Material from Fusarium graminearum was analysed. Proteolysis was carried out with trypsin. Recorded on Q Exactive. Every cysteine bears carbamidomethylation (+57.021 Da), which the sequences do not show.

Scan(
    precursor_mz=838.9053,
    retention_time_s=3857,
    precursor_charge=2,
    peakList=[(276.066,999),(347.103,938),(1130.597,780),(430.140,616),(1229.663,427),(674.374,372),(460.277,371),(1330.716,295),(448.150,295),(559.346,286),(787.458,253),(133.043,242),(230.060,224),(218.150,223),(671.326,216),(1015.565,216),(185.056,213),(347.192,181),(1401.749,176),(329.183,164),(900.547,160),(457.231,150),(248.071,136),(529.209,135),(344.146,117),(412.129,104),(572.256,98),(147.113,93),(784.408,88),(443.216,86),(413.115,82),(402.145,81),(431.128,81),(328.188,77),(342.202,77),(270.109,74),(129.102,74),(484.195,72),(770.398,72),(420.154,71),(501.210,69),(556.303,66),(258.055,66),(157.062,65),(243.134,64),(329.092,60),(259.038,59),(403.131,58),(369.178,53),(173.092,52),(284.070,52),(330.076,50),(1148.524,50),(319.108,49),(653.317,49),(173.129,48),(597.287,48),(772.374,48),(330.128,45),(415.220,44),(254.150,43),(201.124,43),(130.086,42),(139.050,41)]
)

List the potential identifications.
CDATVDDLIDVLEAK, 99%

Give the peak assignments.
276.07 is b2, 347.10 is b3, 1130.60 is y10, 430.14 is b4-H2O, 1229.66 is y11, 674.37 is y6, 460.28 is y4, 1330.72 is y12, 448.15 is b4, 559.35 is y5, 787.46 is y7, 133.04 is a1, 218.15 is y2, 1015.57 is y9, 347.19 is y3, 1401.75 is y13, 329.18 is y3-H2O, 900.55 is y8, 457.23 is int DDLI, 248.07 is a2, 529.21 is b5-H2O, 344.15 is int DDL, 147.11 is y1, 443.22 is int VDDL, 328.19 is int IDV, 342.20 is int DLI, 129.10 is y1-H2O, 420.15 is a4, 258.06 is b2-H2O, 243.13 is int LE, 329.09 is b3-H2O, 173.09 is int AT, 319.11 is a3, 330.13 is int VDD, 201.12 is y2-NH3, 130.09 is y1-NH3

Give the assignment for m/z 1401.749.
m/z 1401.749 corresponds to y13, i.e. the last 13 residues (ATVDDLIDVLEAK), charge 1+.

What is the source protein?
Ribosome-interacting GTPase 1 (FUG_LOCUS122124, A0A4E9D638, Gibberella zeae), residues 1756 to 1770.

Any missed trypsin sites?
None.

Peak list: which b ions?
b2, b3 and b4.